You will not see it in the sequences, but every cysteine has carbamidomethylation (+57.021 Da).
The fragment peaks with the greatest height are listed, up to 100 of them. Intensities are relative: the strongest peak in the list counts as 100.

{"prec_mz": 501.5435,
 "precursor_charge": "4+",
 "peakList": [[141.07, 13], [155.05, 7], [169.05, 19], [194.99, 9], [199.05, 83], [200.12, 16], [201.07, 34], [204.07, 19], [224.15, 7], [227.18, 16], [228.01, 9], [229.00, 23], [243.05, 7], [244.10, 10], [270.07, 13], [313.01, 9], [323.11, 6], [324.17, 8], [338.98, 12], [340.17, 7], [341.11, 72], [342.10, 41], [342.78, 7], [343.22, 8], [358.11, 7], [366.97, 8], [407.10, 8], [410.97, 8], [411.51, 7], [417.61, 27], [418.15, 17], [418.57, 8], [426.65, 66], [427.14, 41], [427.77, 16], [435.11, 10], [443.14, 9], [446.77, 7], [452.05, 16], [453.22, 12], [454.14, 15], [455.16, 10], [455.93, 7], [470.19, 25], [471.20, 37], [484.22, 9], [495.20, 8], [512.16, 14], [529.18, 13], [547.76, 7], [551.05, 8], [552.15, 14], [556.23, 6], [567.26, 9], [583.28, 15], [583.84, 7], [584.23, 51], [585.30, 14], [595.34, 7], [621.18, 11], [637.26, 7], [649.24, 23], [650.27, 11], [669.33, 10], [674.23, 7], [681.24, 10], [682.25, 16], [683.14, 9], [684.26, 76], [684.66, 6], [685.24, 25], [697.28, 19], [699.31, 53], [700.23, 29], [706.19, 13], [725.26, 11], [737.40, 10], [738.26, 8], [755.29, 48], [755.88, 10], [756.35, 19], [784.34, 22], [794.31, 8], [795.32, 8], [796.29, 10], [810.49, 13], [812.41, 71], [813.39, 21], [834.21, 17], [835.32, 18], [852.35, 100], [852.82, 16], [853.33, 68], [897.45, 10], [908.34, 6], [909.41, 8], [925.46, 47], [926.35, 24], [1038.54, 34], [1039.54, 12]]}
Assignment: LIDILNKDLIPATLEHGK - confident
Calculated monoisotopic mass: 2002.1463 Da
Error: -0.7 ppm
Cleavages seen: 12 of 17
Precursor neutral mass: 2002.145 Da
Peak labels: y2 at 204.07 | y3 at 341.11 | y4 at 470.19 | y5 at 583.28 | y6 at 684.26 | y6 2+ at 342.78 | y7 at 755.29 | y8 at 852.35 | y8 2+ at 426.65 | b2 at 227.18 | b6 at 682.25 | b7 at 810.49 | b8 at 925.46 | b9 at 1038.54 | y3-H2O at 323.11 | y8-NH3 at 835.32 | b8-NH3 at 908.34 | a2 at 199.05 | a8 at 897.45 | b6 isotope at 683.14 | b8 isotope at 926.35 | b9 isotope at 1039.54

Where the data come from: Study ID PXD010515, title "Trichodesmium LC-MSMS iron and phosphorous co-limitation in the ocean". The sample was sourced from Trichodesmium erythraeum IMS101. Sample conditions: strain: IMS101. enzyme=trypsin. Which instrument? Orbitrap Fusion. Fragment masses are of low resolution, good to about 0.5 m/z.